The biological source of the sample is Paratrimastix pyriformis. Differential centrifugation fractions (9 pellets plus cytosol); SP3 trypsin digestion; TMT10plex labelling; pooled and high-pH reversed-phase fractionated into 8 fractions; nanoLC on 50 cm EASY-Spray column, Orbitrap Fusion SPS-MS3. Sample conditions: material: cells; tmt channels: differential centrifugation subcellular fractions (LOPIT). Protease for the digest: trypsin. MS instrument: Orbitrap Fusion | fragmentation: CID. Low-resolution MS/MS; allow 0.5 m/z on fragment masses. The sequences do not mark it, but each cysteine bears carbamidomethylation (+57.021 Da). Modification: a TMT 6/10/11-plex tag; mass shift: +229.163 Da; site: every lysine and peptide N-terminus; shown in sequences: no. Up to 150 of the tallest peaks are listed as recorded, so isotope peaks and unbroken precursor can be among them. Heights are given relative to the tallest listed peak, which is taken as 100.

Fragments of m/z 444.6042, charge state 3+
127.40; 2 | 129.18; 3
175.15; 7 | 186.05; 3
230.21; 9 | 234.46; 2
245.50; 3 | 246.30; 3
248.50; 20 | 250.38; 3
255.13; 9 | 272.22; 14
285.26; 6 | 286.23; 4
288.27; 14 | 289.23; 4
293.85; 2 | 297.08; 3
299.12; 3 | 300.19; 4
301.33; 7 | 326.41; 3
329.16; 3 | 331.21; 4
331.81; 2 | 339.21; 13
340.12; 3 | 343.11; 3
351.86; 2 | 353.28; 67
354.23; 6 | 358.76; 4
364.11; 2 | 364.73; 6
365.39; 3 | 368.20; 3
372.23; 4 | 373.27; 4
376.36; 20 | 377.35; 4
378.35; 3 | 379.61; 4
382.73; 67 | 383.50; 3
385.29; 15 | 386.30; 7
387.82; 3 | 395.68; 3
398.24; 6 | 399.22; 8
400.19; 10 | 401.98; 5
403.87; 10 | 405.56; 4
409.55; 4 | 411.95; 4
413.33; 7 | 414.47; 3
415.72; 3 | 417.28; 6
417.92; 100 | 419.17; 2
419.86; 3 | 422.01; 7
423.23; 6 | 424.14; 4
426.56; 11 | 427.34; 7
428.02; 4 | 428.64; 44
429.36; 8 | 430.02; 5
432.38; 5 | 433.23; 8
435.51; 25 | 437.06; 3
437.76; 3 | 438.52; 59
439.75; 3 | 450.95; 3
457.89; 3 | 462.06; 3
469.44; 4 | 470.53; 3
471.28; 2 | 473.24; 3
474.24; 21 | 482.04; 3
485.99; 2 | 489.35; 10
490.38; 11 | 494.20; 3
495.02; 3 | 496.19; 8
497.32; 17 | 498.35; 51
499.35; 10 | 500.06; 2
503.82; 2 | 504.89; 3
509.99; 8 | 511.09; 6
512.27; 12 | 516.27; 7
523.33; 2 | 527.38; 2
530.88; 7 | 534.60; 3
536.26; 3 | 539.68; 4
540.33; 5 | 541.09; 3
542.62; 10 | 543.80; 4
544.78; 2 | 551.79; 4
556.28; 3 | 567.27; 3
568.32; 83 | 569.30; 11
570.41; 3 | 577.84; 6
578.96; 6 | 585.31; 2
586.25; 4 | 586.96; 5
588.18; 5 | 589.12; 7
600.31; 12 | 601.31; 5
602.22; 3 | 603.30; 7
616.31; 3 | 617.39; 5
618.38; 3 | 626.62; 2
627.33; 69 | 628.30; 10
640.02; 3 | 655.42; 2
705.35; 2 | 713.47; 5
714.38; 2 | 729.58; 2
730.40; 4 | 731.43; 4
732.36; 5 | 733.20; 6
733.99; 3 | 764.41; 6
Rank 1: APVAHEIIPR
Certainty: 0.99
Elemental formula: C58[13C]4H103N16[15N]O15
Mass error: -1.2 ppm
Bonds covered: 8 of 9
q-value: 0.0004
Neutral mass: 1330.791 Da
Labelled peaks: [(175.15, "y_1"), (255.13, "y_2-NH3"), (272.22, "y_2"), (353.28, "b_5^2+"), (382.73, "y_6^2+"), (385.29, "y_3"), (398.24, "b_2"), (417.92, "b_6^2+"), (438.52, "p-H2O^3+"), (474.24, "b_7^2+"), (497.32, "b_3"), (498.35, "y_4"), (499.35, "y_4 M+1"), (568.32, "b_4"), (569.30, "b_4 M+1"), (627.33, "y_5"), (628.30, "y_5 M+1"), (764.41, "y_6")]